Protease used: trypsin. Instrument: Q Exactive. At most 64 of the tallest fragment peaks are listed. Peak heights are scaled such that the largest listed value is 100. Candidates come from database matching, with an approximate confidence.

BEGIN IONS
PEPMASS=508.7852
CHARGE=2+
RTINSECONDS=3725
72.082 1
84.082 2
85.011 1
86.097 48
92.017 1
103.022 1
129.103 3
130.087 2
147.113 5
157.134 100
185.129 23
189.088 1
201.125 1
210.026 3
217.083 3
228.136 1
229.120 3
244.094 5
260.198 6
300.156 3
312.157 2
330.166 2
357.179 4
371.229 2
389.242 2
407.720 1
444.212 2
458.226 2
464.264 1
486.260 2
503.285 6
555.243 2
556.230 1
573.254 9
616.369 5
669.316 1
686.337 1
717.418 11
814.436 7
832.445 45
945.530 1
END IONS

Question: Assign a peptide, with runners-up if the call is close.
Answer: {"AIDTLNEIK": "99%"}

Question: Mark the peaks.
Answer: imm. K-NH3 (84.08), imm. L/I (86.10), y1-H2O (129.10), y1-NH3 (130.09), y1 (147.11), a2 (157.13), b2 (185.13), int DT-CO (189.09), int ID-CO (201.13), int DT (217.08), int LN (228.14), int ID (229.12), int NE (244.09), y2 (260.20), b3 (300.16), int IDT-H2O (312.16), int IDT (330.17), int LNE (357.18), y3-H2O (371.23), y3 (389.24), y7-H2O(2+) (407.72), int DTLN (444.21), int TLNE (458.23), y8-H2O(2+) (464.26), y4-NH3 (486.26), y4 (503.29), y5 (616.37), y6 (717.42), y7-H2O (814.44), y7 (832.45), y8 (945.53)

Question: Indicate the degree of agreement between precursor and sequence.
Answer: Calculated m/z 508.7848 implies an error of +0.9 ppm.

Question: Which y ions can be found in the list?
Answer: y1, y2, y3, y4, y5, y6, y7 and y8.

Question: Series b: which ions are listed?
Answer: b2 and b3.